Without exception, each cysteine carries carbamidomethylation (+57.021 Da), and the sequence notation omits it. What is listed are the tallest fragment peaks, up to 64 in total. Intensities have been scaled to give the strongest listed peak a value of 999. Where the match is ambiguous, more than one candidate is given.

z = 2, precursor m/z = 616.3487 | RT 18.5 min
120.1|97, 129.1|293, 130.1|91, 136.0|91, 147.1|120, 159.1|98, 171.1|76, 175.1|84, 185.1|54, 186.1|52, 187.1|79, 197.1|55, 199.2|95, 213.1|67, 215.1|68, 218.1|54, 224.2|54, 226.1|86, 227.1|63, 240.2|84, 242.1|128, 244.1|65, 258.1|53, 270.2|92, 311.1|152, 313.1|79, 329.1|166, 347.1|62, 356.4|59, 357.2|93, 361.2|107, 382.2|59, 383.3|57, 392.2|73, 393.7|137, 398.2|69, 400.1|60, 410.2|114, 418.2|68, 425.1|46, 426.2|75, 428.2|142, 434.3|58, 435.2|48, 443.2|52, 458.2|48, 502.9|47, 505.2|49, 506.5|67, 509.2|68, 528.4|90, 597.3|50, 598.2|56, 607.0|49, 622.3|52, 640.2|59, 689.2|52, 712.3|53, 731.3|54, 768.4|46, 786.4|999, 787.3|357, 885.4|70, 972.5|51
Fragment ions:
147.1	y1 +K
361.2	y3 +TL
786.4	y8
393.7	y8^2+
885.4	y9 +V
159.1	b2 +AS
347.1	b4 +TS
129.1	y1-18
768.4	y8-18
329.1	b4-18
428.2	b5-18
418.2	a5
242.1	b3-18 or y2-18
528.4	y5-17 or y11-18^2+
787.3	y8 M+1
Candidate sequences:
1. ASTSVPGSAITLK (0.99)
Modifications: none | Molecular formula: C53H94N14O19 | Mass error: +0.7 ppm | Intensity explained: 47% | Backbone bonds with an ion: 5 of 12

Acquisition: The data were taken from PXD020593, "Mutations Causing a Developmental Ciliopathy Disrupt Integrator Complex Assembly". The study's record names Drosophila melanogaster and Homo sapiens. Proteolysis: trypsin. Instrument of acquisition: Orbitrap Fusion. Low-resolution MS/MS; allow 0.5 m/z on fragment masses.